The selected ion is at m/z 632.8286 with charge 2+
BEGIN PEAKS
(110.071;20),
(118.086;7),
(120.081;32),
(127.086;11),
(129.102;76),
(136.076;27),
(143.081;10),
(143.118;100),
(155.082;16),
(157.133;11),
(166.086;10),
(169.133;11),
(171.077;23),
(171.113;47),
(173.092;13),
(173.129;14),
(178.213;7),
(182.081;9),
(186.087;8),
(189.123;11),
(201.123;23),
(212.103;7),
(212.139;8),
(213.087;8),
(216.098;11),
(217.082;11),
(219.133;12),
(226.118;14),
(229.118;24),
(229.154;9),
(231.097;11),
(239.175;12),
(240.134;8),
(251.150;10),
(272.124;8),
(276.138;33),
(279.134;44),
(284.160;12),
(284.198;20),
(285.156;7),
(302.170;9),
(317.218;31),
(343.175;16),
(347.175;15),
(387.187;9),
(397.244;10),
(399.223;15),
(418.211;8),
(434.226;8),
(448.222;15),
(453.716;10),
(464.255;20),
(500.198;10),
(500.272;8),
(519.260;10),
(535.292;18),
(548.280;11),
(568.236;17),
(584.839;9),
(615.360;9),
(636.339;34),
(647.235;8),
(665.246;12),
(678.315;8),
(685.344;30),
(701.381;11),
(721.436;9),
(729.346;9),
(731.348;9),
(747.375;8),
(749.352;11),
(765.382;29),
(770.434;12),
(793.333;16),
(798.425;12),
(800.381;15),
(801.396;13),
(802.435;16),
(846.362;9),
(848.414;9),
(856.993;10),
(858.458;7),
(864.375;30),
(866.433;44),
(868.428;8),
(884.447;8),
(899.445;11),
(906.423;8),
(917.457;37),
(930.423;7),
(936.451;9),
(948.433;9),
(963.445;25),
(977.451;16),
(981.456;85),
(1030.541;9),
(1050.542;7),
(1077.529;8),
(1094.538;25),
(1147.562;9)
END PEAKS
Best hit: GLIDTETAM[Oxidation]KAV
Confidence in the match: 0.99
Modifications: oxidation on M9
Calculated mass: 1263.6381 Da
Precursor error: +3.6 ppm
Matched intensity: 41%
Source protein: 11-beta-hydroxysteroid dehydrogenase 1 (HSD11B1, P28845)
Protein positions: 216-227
Protein's organism: Homo sapiens
Residues whose order the peaks leave open: G1-L2
Peaks accounted for: 143.118 is a2, 981.456 is y9, 171.113 is b2, 866.433 is y8, 917.457 is y9-CH4SO, 636.339 is y6, 317.218 is y3, 765.382 is y7, 963.445 is y9-H2O, 1094.538 is y10, 284.198 is b3, 464.255 is y4, 535.292 is y5, 802.435 is y8-CH4SO, 448.222 is internal TAM[Oxidation]K, 399.223 is b4, 347.175 is internal AM[Oxidation]K, 801.396 is b8, 701.381 is y7-CH4SO, 189.123 is y2, 948.433 is b9, 1147.562 is b11, 848.414 is y8-H2O, 1030.541 is y10-CH4SO, 747.375 is y7-H2O, 500.272 is b5, 418.211 is internal AM[Oxidation]KA, 118.086 is y1, 930.423 is b9-H2O

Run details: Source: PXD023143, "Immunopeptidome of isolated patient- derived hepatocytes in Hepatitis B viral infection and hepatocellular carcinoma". The sample was prepared from Homo sapiens. Conditions of this sample: extract: HLA-I bound peptides (immunoprecipitation). Protease treatment was omitted before the peptides were measured. Mass spectrometer Orbitrap Fusion Lumos, fragmentation HCD.